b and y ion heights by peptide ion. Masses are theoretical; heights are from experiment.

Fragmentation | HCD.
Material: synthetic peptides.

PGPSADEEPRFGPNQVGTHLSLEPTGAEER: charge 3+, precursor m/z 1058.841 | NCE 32
(155.08 19) "b2"
(175.12 27) "y1"
(252.13 3) "b3"
(304.16 39) "y2"
(339.17 8) "b4"
(410.20 11) "b5"
(433.20 3) "y3"
(504.24 3) "y4"
(525.23 36) "b6"
(561.26 7) "y5"
(654.27 6) "b7"
(662.31 3) "y6"
(669.84 21) "y12++"
(720.36 6) "y13++"
(726.33 2) "b14++"
(748.87 10) "y14++"
(759.36 97) "y7"
(783.32 18) "b8"
(790.36 16) "b15++"
(798.40 10) "y15++"
(839.89 12) "b16++"
(868.41 4) "b17++"
(888.41 37) "y8"
(918.93 7) "b18++"
(967.98 3) "y18++"
(987.46 45) "b19++"
(996.49 8) "y19++"
(1001.49 35) "y9"
(1044.00 27) "b20++"
(1087.52 13) "b21++"
(1088.52 100) "y10"
(1144.06 7) "b22++"
(1196.60 39) "y22++"
(1201.61 46) "y11"
(1208.58 19) "b23++"
(1240.56 3) "b12"
(1261.13 7) "y23++"
(1325.65 17) "y24++"
(1338.66 12) "y12"
(1383.16 14) "y25++"
(1418.68 7) "y26++"
(1436.18 3) "b28++"
(1439.71 4) "y13"
(1451.66 2) "b14"
(1462.19 7) "y27++"
(1496.73 16) "y14"
(1510.72 4) "y28++"
(1539.23 7) "y29++"
(1579.71 2) "b15"
(1595.80 3) "y15"
(1678.78 4) "b16"
(1735.80 2) "b17"
(1836.85 2) "b18"

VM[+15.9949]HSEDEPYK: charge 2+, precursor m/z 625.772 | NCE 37
(147.11 49) "y1"
(247.11 13) "b2"
(310.18 38) "y2"
(358.14 4) "b6++"
(384.17 11) "b3"
(407.23 96) "y3"
(471.20 8) "b4"
(502.72 74) "y8++"
(536.27 23) "y4"
(576.24 21) "y9++"
(651.30 26) "y5"
(715.27 13) "b6"
(780.34 43) "y6"
(844.31 26) "b7"
(867.37 100) "y7"
(941.37 5) "b8"
(1004.43 72) "y8"

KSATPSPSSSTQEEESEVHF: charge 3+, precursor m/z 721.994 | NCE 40
(166.09 5) "y1"
(286.66 2) "b6++"
(287.17 3) "b3"
(303.15 100) "y2"
(378.70 3) "b8++"
(388.22 12) "b4"
(402.21 13) "y3"
(531.26 4) "y4"
(572.30 36) "b6"
(618.29 14) "y5"
(747.33 7) "y6"
(756.39 10) "b8"
(840.36 5) "y15++"
(843.42 10) "b9"
(876.37 9) "y7"
(930.45 5) "b10"
(1005.42 7) "y8"

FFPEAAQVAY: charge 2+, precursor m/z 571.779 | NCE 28
(182.08 100) "y1"
(253.12 33) "y2"
(592.28 10) "b5"
(663.31 13) "b6"
(791.37 31) "b7"
(848.41 15) "y8"
(890.44 16) "b8"
(961.48 19) "b9"

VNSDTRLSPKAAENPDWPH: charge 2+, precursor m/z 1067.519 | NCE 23
(156.08 27) "y1"
(253.13 100) "y2"
(439.21 84) "y3"
(651.29 29) "y5"
(765.33 18) "y6"
(848.42 13) "b16++"
(859.93 99) "y15++"
(873.44 27) "b8"
(941.46 81) "b17++"
(960.96 10) "y17++"
(965.41 12) "y8"
(989.98 31) "b18++"
(1098.59 10) "b10"
(1169.63 9) "b11"
(1261.60 14) "y11"
(1369.71 18) "b13"
(1483.75 22) "b14"
(1695.83 44) "b16"
(1881.91 11) "b17"

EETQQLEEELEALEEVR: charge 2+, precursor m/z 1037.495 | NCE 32
(175.12 27) "y1"
(259.09 34) "b2"
(274.19 37) "y2"
(360.14 9) "b3"
(403.23 30) "y3"
(488.20 11) "b4"
(532.27 40) "y4"
(616.26 18) "b5"
(645.36 34) "y5"
(716.39 68) "y6"
(729.34 13) "b6"
(845.44 52) "y7"
(858.38 6) "b7"
(958.52 50) "y8"
(987.43 5) "b8"
(1087.56 48) "y9"
(1116.47 3) "b9"
(1216.61 69) "y10"
(1345.65 100) "y11"
(1458.73 65) "y12"
(1586.79 24) "y13"
(1714.85 3) "y14"
(1815.90 1) "y15"

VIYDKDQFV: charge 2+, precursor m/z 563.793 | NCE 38
(118.09 40) "y1"
(213.16 100) "b2"
(265.15 40) "y2"
(376.18 13) "y6++"
(393.21 5) "y3"
(491.25 12) "b4"
(636.34 43) "y5"
(751.36 47) "y6"
(862.43 15) "b7"
(914.43 63) "y7"
(1027.51 7) "y8"

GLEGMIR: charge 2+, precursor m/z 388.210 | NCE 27
(171.11 25) "b2"
(175.12 15) "y1"
(238.64 1) "y4++"
(288.20 7) "y2"
(300.16 1) "b3"
(303.16 1) "y5++"
(357.18 1) "b4"
(359.70 1) "y6++"
(419.24 4) "y3"
(476.26 54) "y4"
(605.31 100) "y5"
(718.39 1) "y6"

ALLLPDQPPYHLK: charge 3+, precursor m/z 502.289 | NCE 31
(147.11 22) "y1"
(185.13 55) "b2"
(260.20 12) "y2"
(298.21 34) "b3"
(377.72 13) "y6++"
(411.30 5) "b4"
(547.79 100) "y9++"
(604.33 17) "y10++"
(657.37 19) "y5"
(754.42 84) "y6"
(882.48 6) "y7"
(997.51 12) "y8"
(1094.56 16) "y9"

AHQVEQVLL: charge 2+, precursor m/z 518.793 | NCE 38
(132.10 26) "y1"
(209.10 52) "b2"
(245.19 31) "y2"
(283.14 11) "b5++"
(337.16 100) "b3"
(347.17 7) "b6++"
(396.70 1) "b7++"
(436.23 64) "b4"
(565.27 73) "b5"
(693.33 89) "b6"
(792.40 24) "b7"
(905.48 1) "b8"

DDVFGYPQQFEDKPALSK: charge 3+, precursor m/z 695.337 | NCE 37
(147.11 14) "y1"
(231.06 100) "b2"
(234.14 44) "y2"
(322.21 1) "y6++"
(330.13 37) "b3"
(347.23 18) "y3"
(418.27 7) "y4"
(477.20 1) "b4"
(515.32 77) "y5"
(517.78 2) "y9++"
(534.22 2) "b5"
(581.81 2) "y10++"
(643.41 35) "y6"
(645.84 6) "y11++"
(694.36 63) "y12++"
(758.44 15) "y7"
(775.90 5) "y13++"
(804.41 2) "y14++"
(877.94 1) "y15++"
(887.48 16) "y8"
(1034.55 28) "y9"
(1162.61 17) "y10"
(1290.67 4) "y11"
(1387.72 9) "y12"

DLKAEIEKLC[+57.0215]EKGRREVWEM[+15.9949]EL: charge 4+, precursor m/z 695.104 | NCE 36
(132.10 100) "y1"
(229.12 51) "b2"
(357.21 8) "b3"
(408.18 8) "y3"
(428.25 32) "b4"
(464.26 5) "b8++"
(520.80 6) "b9++"
(557.29 33) "b5"
(600.82 4) "b10++"
(660.33 19) "y15+++"
(670.38 18) "b6"
(724.87 8) "y11++"
(729.39 5) "b12++"
(741.04 6) "y17+++"
(789.39 11) "y12++"
(790.75 11) "b19+++"
(799.42 12) "b7"
(807.73 37) "y19+++"
(839.76 8) "b20+++"
(850.43 32) "y20+++"
(869.41 28) "y13++"
(882.77 8) "b21+++"
(925.95 27) "y14++"
(990.00 16) "y15++"
(1054.52 15) "y16++"

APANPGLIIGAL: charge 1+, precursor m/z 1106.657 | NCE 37
(132.10 3) "y1"
(169.10 59) "b2"
(203.14 5) "y2"
(240.13 26) "b3"
(260.16 6) "y3"
(354.18 100) "b4"
(373.24 6) "y4"
(451.23 5) "b5"
(486.33 1) "y5"
(508.25 32) "b6"
(621.34 58) "b7"
(734.42 17) "b8"
(753.49 6) "y8"
(847.50 2) "b9"
(904.53 2) "b10"